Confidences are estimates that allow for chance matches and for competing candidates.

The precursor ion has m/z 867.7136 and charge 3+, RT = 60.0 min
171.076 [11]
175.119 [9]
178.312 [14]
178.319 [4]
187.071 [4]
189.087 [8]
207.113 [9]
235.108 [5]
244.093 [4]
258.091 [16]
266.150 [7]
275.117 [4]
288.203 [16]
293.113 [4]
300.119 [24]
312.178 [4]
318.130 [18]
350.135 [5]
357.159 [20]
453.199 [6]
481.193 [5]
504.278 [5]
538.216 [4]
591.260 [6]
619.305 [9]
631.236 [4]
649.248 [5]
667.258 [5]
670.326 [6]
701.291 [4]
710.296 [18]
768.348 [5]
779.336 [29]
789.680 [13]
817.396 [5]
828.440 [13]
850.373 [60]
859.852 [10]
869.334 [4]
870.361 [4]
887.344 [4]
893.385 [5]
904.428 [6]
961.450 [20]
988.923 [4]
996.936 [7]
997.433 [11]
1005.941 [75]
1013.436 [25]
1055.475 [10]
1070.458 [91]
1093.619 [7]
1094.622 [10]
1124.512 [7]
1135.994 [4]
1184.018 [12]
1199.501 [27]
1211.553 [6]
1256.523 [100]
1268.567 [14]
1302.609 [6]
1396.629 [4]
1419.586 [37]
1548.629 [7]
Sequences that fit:
1. FSPC(+57.02)VPQC(+57.02)QTQGSYGSFTEQHR (prob. 99%)
Mods: carbamidomethylation on C4 and carbamidomethylation on C8
Error: +0.7 ppm
Matched intensity: 28%
Bonds covered: 14 of 21
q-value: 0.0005
Observed mass: 2600.119 Da
Peptide ends: one end was not made by the enzyme
Residues the ladder does not order: F1-S2, P3-C4, P6-Q7, C8-T10, T18-Q20
Ions assigned: y1 at 175.119, y2 at 312.178, y5 at 670.326, y6 at 817.396, y7 at 904.428, y8 at 961.450, y9 at 1124.512, y10 at 1211.553, y11 at 1268.567, y12 at 1396.629, y15²⁺ at 893.385, y17²⁺ at 1005.941, y18²⁺ at 1055.475, y20²⁺ at 1184.018, y20³⁺ at 789.680, b2 at 235.108, b5 at 591.260, y17-H2O²⁺ at 996.936, y17-NH3²⁺ at 997.433, a2 at 207.113, int(PC(+57.02)V) at 357.159

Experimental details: Sample organism: Homo sapiens. Experimental condition: method: Orbitrap Fusion Lumos, trypsin digest, EThcD. Digested with trypsin. Fragmentation type: HCD.